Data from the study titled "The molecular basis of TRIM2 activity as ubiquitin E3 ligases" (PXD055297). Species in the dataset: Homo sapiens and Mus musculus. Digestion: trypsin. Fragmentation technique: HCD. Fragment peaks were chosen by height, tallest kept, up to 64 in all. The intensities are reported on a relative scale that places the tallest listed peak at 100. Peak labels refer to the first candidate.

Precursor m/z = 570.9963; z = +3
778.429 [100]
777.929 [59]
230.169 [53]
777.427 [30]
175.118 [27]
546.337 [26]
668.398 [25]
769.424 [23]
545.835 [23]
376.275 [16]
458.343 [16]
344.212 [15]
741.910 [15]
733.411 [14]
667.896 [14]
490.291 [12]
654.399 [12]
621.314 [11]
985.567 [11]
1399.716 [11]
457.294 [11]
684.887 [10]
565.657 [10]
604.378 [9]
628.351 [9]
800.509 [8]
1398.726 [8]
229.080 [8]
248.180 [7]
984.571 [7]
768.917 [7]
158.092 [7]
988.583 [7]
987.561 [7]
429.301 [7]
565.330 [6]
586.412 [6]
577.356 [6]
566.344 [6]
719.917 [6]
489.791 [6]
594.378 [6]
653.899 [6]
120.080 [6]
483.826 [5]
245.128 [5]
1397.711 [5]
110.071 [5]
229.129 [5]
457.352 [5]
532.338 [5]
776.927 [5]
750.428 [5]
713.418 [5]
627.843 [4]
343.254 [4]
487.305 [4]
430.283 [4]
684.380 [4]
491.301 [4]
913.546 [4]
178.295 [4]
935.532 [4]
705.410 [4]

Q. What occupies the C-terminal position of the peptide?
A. Arginine, symbol R.

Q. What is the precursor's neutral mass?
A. The expression (m/z − 1.00728) × 3 evaluates to 1709.967 Da.

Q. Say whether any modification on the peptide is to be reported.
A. Yes (a TMT 6/10/11-plex tag on the N-terminus and a TMT 6/10/11-plex tag on K5).

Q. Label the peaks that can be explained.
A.
- y1, 175.12
- y5, 621.31
- y6²⁺, 489.79
- y8²⁺, 627.84
- y9²⁺, 684.38
- b1, 344.21
- b2, 457.29
- b4, 733.41
- b5²⁺, 545.84
- b7²⁺, 667.90
- y1-NH3, 158.09
- y2-NH3, 229.13
- a2, 429.30
- a4, 705.41
- parent-NH3³⁺, 565.33
- imm. F, 120.08
- whole tag, 230.17
- b5²⁺ M+1, 546.34

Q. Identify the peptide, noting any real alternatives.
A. [+229.1629]-NIFEK[+229.1629]PFMAR (0.99)

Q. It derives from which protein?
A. Lactadherin (Mfge8, P21956, Mus musculus), residues 432 to 441.

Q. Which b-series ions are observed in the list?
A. b1, b2, b4, b5 and b7.

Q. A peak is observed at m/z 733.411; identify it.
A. m/z 733.411 corresponds to b4, i.e. the first 4 residues (NIFE), charge 1+.